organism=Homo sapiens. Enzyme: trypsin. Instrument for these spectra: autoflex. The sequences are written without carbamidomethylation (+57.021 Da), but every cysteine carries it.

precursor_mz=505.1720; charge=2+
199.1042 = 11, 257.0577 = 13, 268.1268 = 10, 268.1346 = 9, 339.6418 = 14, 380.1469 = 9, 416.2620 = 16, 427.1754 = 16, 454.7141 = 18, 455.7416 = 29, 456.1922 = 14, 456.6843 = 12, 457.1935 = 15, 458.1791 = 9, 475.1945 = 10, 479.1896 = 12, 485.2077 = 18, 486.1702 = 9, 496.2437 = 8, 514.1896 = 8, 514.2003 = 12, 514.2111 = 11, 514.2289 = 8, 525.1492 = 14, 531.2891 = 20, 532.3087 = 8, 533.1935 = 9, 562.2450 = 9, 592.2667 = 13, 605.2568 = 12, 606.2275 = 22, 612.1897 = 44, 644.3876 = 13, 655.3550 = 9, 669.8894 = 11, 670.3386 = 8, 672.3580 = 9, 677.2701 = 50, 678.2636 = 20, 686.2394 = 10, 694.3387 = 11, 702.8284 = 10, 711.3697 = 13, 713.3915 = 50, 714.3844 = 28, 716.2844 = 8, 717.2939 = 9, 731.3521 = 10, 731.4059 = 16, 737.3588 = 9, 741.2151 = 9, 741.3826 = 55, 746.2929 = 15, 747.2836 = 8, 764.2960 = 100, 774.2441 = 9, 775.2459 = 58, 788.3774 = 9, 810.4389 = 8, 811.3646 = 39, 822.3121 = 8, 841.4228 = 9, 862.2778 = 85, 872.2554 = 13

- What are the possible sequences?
  FSYSHMS(ph)A
Conf.: 95%

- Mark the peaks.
  257.0577 y2 | 427.1754 y4-H3PO4 | 456.1922 precursor-H3PO4++ | 475.1945 int(SYSH) | 485.2077 b4 | 514.2111 y5-H3PO4 | 525.1492 y4 | 612.1897 y5 | 677.2701 y6-H3PO4 | 764.2960 y7-H3PO4 | 775.2459 y6 | 822.3121 b7-H3PO4 | 862.2778 y7

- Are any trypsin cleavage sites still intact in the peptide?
  No missed sites.

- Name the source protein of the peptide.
  Cholecystokinin receptor type A (CCKAR, P32238), residues 416 to 423.

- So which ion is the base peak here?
  m/z 764.2960 is assigned as y7-H3PO4, that is, the last 7 residues (SYSHMSA), charge 1+ after loss of phosphoric acid.